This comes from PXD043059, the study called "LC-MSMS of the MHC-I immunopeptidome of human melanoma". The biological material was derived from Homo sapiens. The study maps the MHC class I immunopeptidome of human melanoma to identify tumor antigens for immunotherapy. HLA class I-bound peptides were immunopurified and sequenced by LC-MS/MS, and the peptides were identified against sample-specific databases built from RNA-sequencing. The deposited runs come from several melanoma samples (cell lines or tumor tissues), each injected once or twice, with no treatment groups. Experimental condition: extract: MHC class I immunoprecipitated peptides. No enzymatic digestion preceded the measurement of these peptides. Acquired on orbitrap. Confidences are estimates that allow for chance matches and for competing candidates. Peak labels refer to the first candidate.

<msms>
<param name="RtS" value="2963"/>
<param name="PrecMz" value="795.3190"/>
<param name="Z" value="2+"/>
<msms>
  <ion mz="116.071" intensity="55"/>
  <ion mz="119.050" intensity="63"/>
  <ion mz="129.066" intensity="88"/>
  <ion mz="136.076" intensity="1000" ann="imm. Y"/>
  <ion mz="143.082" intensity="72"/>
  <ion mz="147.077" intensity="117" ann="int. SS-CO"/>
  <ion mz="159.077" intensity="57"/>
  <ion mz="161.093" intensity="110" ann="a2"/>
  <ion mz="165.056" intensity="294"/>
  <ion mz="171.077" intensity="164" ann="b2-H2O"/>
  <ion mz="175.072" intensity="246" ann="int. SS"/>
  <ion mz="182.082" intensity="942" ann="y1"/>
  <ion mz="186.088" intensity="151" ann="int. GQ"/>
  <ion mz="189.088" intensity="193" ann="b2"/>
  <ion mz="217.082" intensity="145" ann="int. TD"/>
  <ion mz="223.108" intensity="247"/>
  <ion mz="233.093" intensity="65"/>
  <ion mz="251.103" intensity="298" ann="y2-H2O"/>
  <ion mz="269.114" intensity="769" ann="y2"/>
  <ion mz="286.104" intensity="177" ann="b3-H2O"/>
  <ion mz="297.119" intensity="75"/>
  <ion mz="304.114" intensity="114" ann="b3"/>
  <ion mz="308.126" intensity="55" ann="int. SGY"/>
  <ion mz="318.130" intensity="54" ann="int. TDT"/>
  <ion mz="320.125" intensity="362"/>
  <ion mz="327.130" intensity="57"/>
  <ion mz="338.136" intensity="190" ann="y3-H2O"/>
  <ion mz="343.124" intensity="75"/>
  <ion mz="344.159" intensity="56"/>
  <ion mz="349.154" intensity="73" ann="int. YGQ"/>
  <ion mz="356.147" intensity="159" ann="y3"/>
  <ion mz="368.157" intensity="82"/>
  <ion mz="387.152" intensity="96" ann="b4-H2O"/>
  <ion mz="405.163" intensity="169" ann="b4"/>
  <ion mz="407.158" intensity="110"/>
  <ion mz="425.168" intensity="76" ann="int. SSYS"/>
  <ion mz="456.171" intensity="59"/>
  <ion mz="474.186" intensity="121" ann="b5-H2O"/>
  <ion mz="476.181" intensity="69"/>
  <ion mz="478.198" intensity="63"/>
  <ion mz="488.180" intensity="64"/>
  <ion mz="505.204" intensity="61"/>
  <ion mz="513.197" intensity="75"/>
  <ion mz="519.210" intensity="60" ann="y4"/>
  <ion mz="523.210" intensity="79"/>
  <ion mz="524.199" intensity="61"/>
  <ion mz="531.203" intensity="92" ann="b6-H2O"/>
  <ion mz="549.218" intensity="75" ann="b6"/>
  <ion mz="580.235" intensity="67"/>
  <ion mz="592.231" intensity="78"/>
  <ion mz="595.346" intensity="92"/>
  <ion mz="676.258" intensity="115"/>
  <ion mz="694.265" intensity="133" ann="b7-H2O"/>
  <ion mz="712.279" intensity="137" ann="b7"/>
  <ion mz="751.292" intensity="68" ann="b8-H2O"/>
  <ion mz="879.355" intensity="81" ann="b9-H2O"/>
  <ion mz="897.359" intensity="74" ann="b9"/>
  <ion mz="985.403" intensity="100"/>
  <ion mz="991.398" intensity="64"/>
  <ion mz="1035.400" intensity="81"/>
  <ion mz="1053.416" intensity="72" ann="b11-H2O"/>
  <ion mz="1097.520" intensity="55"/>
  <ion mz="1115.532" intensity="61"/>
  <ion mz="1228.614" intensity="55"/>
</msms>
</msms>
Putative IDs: {"STDTSGYGQSSYSSY": "99%"}
Calculated monoisotopic mass: 1588.6165 Da
Mass error: +4.4 ppm
Matched intensity: 67%
Bond coverage: 10 of 14
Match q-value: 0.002
Taxon: Homo sapiens
Neutral mass: 1588.623 Da